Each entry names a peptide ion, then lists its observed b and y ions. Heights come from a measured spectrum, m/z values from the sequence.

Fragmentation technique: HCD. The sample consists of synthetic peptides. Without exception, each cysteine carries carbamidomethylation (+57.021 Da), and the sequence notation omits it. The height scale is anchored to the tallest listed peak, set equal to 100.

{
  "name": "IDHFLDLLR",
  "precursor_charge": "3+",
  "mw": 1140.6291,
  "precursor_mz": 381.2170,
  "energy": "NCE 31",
  "mz": [175.119, 201.147, 229.118, 288.203, 366.177, 401.287, 457.266, 513.246, 514.780, 516.314, 626.330, 629.398, 741.357, 776.466],
  "i": [89.01, 4.00, 9.00, 75.00, 60.01, 91.99, 24.00, 31.01, 27.00, 96.00, 4.00, 64.01, 15.00, 100.00],
  "label": ["y1+", "y3++", "b2+", "y2+", "b3+", "y3+", "y7++", "b4+", "y8++", "y4+", "b5+", "y5+", "b6+", "y6+"]
}

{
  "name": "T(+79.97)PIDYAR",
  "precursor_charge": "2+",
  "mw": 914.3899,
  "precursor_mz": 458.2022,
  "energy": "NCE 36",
  "mz": [175.119, 246.156, 367.695, 409.219, 524.246, 637.330, 734.383],
  "i": [33.01, 7.00, 13.00, 100.00, 100.00, 66.99, 58.01],
  "label": ["y1+", "y2+", "y6++", "y3+", "y4+", "y5+", "y6+"]
}

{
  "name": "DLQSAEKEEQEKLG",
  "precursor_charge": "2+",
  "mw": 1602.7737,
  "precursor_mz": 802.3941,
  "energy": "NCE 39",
  "mz": [189.123, 229.118, 317.218, 357.177, 444.209, 446.261, 515.246, 574.320, 624.309, 644.289, 703.362, 764.878, 772.384, 832.405, 901.426, 960.500, 1030.469, 1089.542, 1158.527, 1160.579, 1247.611, 1287.570],
  "i": [20.00, 100.00, 54.98, 66.02, 26.00, 8.00, 35.01, 5.00, 3.00, 39.99, 7.00, 2.00, 15.00, 5.00, 24.00, 8.00, 14.00, 3.00, 5.00, 5.00, 7.00, 3.00],
  "label": ["y2+", "b2+", "y3+", "b3+", "b4+", "y4+", "b5+", "y5+", "y11++", "b6+", "y6+", "b13++", "b7+", "y7+", "b8+", "y8+", "b9+", "y9+", "b10+", "y10+", "y11+", "b11+"]
}

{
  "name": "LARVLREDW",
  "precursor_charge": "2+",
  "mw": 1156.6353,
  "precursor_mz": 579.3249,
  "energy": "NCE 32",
  "mz": [185.128, 205.097, 320.124, 341.230, 355.245, 419.767, 440.298, 477.280, 487.264, 522.783, 553.382, 605.268, 718.352, 817.420],
  "i": [4.00, 6.00, 3.00, 4.00, 4.00, 5.00, 1.00, 100.00, 2.00, 2.00, 3.00, 3.00, 4.00, 8.00],
  "label": ["b2+", "y1+", "y2+", "b3+", "b6++", "b7++", "b4+", "b8++", "y7++", "y8++", "b5+", "y4+", "y5+", "y6+"]
}

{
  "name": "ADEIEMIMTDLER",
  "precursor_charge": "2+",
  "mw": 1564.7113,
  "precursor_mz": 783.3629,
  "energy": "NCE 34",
  "mz": [175.119, 187.071, 304.162, 316.114, 417.246, 429.198, 532.273, 558.241, 633.320, 689.281, 764.361, 802.365, 877.445, 1008.485, 1137.528, 1250.612, 1379.655],
  "i": [35.01, 50.98, 7.00, 77.98, 29.00, 13.00, 13.00, 10.00, 31.01, 6.00, 87.99, 2.00, 66.99, 73.00, 100.00, 18.99, 2.00],
  "label": ["y1+", "b2+", "y2+", "b3+", "y3+", "b4+", "y4+", "b5+", "y5+", "b6+", "y6+", "b7+", "y7+", "y8+", "y9+", "y10+", "y11+"]
}

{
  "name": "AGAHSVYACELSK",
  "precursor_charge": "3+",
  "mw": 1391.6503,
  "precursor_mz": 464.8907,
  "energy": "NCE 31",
  "mz": [129.066, 147.113, 212.601, 234.145, 262.135, 318.655, 337.162, 343.666, 347.229, 354.173, 379.185, 424.194, 435.705, 476.271, 523.262, 597.285, 632.803, 636.302, 661.314, 686.326, 707.339, 757.363, 870.403, 917.393, 969.471, 1046.436, 1056.503],
  "i": [5.00, 22.00, 1.00, 49.00, 3.00, 16.00, 10.00, 6.00, 34.01, 7.00, 4.00, 18.99, 3.00, 38.99, 46.00, 13.00, 4.00, 100.00, 20.00, 52.98, 93.99, 18.99, 25.00, 4.00, 4.00, 4.00, 10.00],
  "label": ["b2+", "y1+", "b5++", "y2+", "b6++", "y5++", "b4+", "b7++", "y3+", "y6++", "b8++", "b5+", "y7++", "y4+", "b6+", "y10++", "y11++", "y5+", "y12++", "b7+", "y6+", "b8+", "y7+", "b9+", "y8+", "b10+", "y9+"]
}

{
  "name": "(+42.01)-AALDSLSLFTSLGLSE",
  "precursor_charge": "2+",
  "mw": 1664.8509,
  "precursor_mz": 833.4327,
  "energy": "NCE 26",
  "mz": [148.060, 185.092, 235.092, 298.176, 348.177, 405.198, 413.203, 500.235, 518.282, 605.314, 613.319, 700.351, 706.362, 813.435, 853.430, 960.504, 966.514, 1053.546, 1061.551, 1318.689, 1368.689],
  "i": [21.00, 15.00, 100.00, 34.01, 7.00, 9.00, 17.00, 31.01, 13.00, 14.00, 24.00, 21.00, 27.00, 11.00, 26.00, 32.01, 8.00, 13.00, 13.00, 10.00, 7.00],
  "label": ["y1+", "b2+", "y2+", "b3+", "y3+", "y4+", "b4+", "b5+", "y5+", "y6+", "b6+", "b7+", "y7+", "b8+", "y8+", "b9+", "y9+", "y10+", "b10+", "b13+", "y13+"]
}

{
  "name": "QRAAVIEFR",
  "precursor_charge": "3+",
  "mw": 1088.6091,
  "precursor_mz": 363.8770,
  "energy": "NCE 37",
  "mz": [143.087, 175.119, 178.606, 214.124, 226.119, 285.167, 322.187, 356.204, 427.241, 451.230, 481.283, 526.310, 564.314, 663.382],
  "i": [2.00, 68.99, 2.00, 2.00, 2.00, 23.00, 85.99, 30.00, 100.00, 60.99, 14.00, 45.00, 33.01, 3.00],
  "label": ["b2++", "y1+", "b3++", "b4++", "y3++", "b2+", "y2+", "b3+", "b4+", "y3+", "y8++", "b5+", "y4+", "y5+"]
}

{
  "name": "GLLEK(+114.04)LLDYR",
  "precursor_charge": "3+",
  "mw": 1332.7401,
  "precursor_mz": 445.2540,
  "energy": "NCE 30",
  "mz": [171.113, 175.119, 284.197, 338.182, 453.209, 461.261, 525.783, 566.293, 582.325, 655.377, 679.377, 768.461, 921.515, 1050.558],
  "i": [27.00, 14.00, 10.00, 75.00, 100.00, 17.00, 8.00, 91.99, 24.00, 7.00, 62.99, 16.00, 24.00, 7.00],
  "label": ["b2+", "y1+", "b3+", "y2+", "y3+", "y6++", "y7++", "y4+", "y8++", "b5+", "y5+", "b6+", "y6+", "y7+"]
}

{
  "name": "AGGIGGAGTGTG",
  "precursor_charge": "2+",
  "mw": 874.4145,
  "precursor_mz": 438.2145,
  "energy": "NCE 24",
  "mz": [129.066, 177.087, 186.087, 234.108, 299.171, 356.193, 392.178, 413.214, 463.215, 520.236, 577.258, 642.321, 699.342],
  "i": [46.95, 67.33, 73.49, 34.69, 100.00, 30.62, 36.74, 26.54, 26.54, 16.32, 61.23, 20.41, 28.56],
  "label": ["b2+", "y2+", "b3+", "y3+", "b4+", "b5+", "y5+", "b6+", "y6+", "y7+", "y8+", "b9+", "b10+"]
}

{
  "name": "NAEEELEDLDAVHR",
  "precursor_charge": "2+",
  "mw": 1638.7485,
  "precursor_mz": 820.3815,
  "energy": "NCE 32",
  "mz": [175.119, 186.087, 312.178, 315.130, 411.246, 444.173, 477.736, 482.283, 534.278, 573.215, 597.310, 663.320, 686.299, 710.394, 727.842, 763.360, 815.342, 825.421, 930.369, 954.464, 1067.548, 1196.591, 1325.633, 1454.676],
  "i": [28.00, 50.00, 33.01, 40.99, 17.00, 18.01, 1.00, 58.01, 4.00, 18.99, 32.01, 2.00, 7.00, 46.00, 6.00, 5.00, 2.00, 70.02, 2.00, 100.00, 73.00, 52.00, 37.01, 13.00],
  "label": ["y1+", "b2+", "y2+", "b3+", "y3+", "b4+", "y8++", "y4+", "y9++", "b5+", "y5+", "y11++", "b6+", "y6+", "y12++", "y13++", "b7+", "y7+", "b8+", "y8+", "y9+", "y10+", "y11+", "y12+"]
}

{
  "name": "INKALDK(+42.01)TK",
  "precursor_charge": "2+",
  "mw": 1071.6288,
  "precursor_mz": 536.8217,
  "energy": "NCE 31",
  "mz": [147.113, 228.134, 248.160, 328.192, 418.266, 423.258, 463.769, 655.377, 717.414, 825.483, 845.509, 926.531],
  "i": [49.00, 58.98, 100.00, 15.00, 43.99, 10.00, 11.00, 33.01, 6.00, 22.00, 87.99, 7.00],
  "label": ["y1+", "b2+", "y2+", "b6++", "y3+", "y7++", "b8++", "b6+", "y6+", "b7+", "y7+", "b8+"]
}

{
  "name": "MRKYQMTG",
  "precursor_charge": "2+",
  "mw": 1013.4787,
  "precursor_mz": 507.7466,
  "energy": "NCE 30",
  "mz": [177.087, 288.149, 290.157, 308.127, 354.187, 416.244, 419.707, 436.186, 470.231, 579.307, 707.366, 727.344, 838.406, 883.445],
  "i": [100.00, 16.00, 3.00, 27.00, 8.00, 13.00, 56.01, 4.00, 58.98, 30.00, 91.02, 5.00, 49.00, 4.00],
  "label": ["y2+", "b2+", "b4++", "y3+", "b5++", "b3+", "b6++", "y4+", "b7++", "b4+", "b5+", "y6+", "b6+", "y7+"]
}